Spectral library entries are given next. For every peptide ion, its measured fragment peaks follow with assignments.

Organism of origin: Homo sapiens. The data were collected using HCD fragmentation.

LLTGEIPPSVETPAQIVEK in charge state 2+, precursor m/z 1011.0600
199.180/3.3 (a2);
227.175/6.6 (b2);
243.134/3.0 (internal-EI);
247.144/3.1;
276.156/2.8 (y2);
288.120/12.6 (internal-TGE);
300.156/6.4 (internal-GEI);
328.222/3.4 (b3);
356.181/3.1;
373.209/3.2;
383.192/8.4;
385.244/2.8 (b4);
401.204/19.3 (internal-LTGE);
468.281/3.3;
469.266/7.8;
478.266/2.9;
486.293/10.4 (a5);
496.278/16.7 (b5-18);
514.288/38.7 (b5);
581.366/3.0;
582.350/7.3;
591.352/3.2;
599.378/12.9 (a6);
609.363/13.4 (b6-18);
611.298/3.2;
627.373/14.5 (b6);
649.355/3.2 (y12^2+);
697.881/86.9 (y13^2+);
784.458/11.3 (y7);
885.503/5.4 (y8);
907.452/3.6;
1014.547/5.4 (y9);
1020.535/5.0;
1119.611/4.0;
1200.653/3.3 (y11);
1248.651/5.0;
1297.702/8.6 (y12);
1376.752/3.9 (y13-18);
1394.755/100.0 (y13);
1507.846/3.8 (y14)
Assignment confidence: 99%

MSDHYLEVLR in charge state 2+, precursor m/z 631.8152
101.071/14.2;
102.055/19.4 (E immonium);
104.053/33.7 (M immonium);
110.072/100.0 (H immonium);
120.081/25.2;
129.102/34.5;
130.086/12.3;
136.076/51.8 (Y immonium);
147.113/22.9;
156.077/11.5;
159.092/9.6;
166.061/10.8;
175.119/49.5 (y1);
187.144/14.2;
201.124/13.9 (internal-EV-28);
215.139/10.4;
225.098/13.2 (internal-DH-28);
229.119/9.9 (internal-EV);
237.135/23.5;
253.094/14.2 (internal-DH);
288.204/11.7 (y2);
322.186/16.4;
373.208/18.0;
387.273/19.4 (y3);
438.246/9.5;
443.171/24.7 (a4);
465.263/54.6 (y7^2+);
471.165/22.0 (b4);
486.292/10.0;
516.315/22.1 (y4);
522.780/14.6 (y8^2+);
566.293/31.6 (y9^2+);
606.232/15.0 (a5);
622.814/19.9 (prec-18^2+);
629.399/64.3 (y5);
634.226/11.0 (b5);
792.461/85.6 (y6);
929.528/13.8 (y7);
958.454/9.6;
1131.571/9.7 (y9)
Assignment confidence: 99%